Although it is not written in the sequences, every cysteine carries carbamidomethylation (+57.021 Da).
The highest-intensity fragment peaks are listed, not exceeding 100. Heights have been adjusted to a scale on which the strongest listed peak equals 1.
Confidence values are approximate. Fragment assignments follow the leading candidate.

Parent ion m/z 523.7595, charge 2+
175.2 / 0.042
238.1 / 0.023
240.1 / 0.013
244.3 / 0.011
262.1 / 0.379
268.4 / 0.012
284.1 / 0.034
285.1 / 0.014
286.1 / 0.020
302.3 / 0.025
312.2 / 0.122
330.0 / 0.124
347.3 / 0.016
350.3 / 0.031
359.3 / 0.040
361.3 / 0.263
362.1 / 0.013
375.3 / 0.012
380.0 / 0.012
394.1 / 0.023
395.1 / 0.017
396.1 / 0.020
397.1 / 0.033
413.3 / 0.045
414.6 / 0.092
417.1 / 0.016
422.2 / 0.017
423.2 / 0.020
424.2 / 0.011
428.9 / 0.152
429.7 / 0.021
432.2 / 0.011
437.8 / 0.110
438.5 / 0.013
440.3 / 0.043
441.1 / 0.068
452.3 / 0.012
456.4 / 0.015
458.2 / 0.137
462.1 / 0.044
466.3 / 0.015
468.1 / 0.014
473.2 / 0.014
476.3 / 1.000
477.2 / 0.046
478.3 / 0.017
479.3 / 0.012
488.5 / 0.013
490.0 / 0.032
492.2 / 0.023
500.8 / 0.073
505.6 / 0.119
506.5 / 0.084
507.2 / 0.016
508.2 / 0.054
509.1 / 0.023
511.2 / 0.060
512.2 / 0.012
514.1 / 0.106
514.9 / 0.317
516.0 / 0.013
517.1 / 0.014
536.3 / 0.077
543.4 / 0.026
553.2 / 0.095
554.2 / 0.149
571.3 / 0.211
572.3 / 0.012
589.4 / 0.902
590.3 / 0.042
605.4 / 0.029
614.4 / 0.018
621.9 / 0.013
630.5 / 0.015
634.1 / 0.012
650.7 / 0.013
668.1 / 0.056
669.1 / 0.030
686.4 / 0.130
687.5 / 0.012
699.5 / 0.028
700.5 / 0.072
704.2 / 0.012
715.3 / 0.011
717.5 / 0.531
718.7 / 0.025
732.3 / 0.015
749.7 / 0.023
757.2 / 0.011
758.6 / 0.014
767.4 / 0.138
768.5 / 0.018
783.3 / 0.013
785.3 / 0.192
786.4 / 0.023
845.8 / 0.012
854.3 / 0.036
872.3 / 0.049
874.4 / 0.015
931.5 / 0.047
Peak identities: 175.2 (y1) | 302.3 (a3) | 312.2 (b3-H2O) | 359.3 (y6^2+) | 440.3 (b4-H2O) | 458.2 (b4) | 476.3 (y4) | 477.2 (y4 isotope) | 514.9 (precursor-H2O^2+) | 543.4 (a5) | 571.3 (b5) | 572.3 (b5 isotope) | 589.4 (y5) | 590.3 (y5 isotope) | 700.5 (b6) | 717.5 (y6)
Proposed peptide: ITDQLEGN[+0.9840]R - 0.98
Mods: deamidation on N8
Elemental formula: C42H71N13O18
Precursor mass error: +0.4 ppm
Bond coverage: 5 of 8
Observed mass: 1045.504 Da
Order not fixed by the main ion series: I1-D3, G7-N8

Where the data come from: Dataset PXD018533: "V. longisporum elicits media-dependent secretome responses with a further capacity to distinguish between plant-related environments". The sample originates from Verticillium longisporum. The sample: strain: Vl43; material: culture supernatant (exoproteome); medium: simulated xylem medium; time: 4 days in test medium after 4 days pre-culture. enzyme=trypsin. Instrument: LTQ Orbitrap Velos, CID. Fragments were measured at unit resolution, so match them within 0.5 m/z.